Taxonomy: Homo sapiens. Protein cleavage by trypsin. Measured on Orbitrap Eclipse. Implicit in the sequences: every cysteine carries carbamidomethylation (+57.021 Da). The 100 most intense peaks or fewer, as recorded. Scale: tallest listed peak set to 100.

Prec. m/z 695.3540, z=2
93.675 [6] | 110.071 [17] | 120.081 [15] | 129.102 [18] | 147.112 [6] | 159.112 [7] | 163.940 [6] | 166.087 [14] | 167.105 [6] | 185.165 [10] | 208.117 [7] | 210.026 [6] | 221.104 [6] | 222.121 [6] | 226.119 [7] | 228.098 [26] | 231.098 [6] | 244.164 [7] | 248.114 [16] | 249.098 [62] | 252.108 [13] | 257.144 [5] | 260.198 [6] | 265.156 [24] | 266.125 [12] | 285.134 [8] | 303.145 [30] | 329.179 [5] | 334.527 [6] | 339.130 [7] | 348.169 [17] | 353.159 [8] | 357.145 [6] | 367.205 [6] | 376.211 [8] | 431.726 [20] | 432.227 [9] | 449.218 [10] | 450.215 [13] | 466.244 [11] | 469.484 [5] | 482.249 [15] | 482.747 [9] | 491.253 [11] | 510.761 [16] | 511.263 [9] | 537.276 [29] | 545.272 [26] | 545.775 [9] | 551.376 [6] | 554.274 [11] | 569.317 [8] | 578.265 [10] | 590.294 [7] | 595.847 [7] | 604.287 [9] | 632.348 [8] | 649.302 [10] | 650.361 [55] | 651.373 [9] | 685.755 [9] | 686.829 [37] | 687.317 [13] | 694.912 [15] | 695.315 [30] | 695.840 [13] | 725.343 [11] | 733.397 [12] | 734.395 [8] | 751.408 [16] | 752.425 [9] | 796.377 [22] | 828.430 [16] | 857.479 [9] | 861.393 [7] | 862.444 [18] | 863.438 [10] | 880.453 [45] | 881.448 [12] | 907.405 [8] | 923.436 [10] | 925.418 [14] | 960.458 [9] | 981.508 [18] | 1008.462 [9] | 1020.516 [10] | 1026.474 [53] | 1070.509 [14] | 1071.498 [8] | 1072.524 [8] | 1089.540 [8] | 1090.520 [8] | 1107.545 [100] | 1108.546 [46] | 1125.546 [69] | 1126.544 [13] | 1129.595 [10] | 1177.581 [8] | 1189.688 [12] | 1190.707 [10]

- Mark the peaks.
  110.07 (H immonium); 120.08 (F immonium); 166.09 (y1); 231.10 (internal-TE); 252.11 (b2); 265.16 (y2); 353.16 (b3); 367.21 (b7-H2O 2+); 376.21 (b7 2+); 431.73 (b8-H2O 2+); 432.23 (b8-H2O 2+ M+1); 449.22 (b4-NH3); 466.24 (b4); 482.25 (b9-H2O 2+); 482.75 (b9-H2O 2+ M+1); 491.25 (b9 2+); 510.76 (b10-H2O 2+); 511.26 (b10-H2O 2+ M+1); 537.28 (b5); 554.27 (b11-H2O 2+); 632.35 (b6-H2O); 650.36 (b6); 686.83 (precursor-NH3 2+); 733.40 (b7-H2O); 734.40 (b7-H2O M+1); 751.41 (b7); 862.44 (b8-H2O); 880.45 (b8); 881.45 (b8 M+1); 981.51 (b9); 1020.52 (b10-H2O); 1107.55 (b11-H2O); 1108.55 (b11-H2O M+1); 1125.55 (b11); 1126.54 (b11 M+1)

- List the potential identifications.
  #1 NHTLALTETGSVF [firm, 99%]

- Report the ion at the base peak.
  Ion b11-H2O is the peak at m/z 1107.545: the first 11 residues (NHTLALTETGS), charge 1+ after loss of water.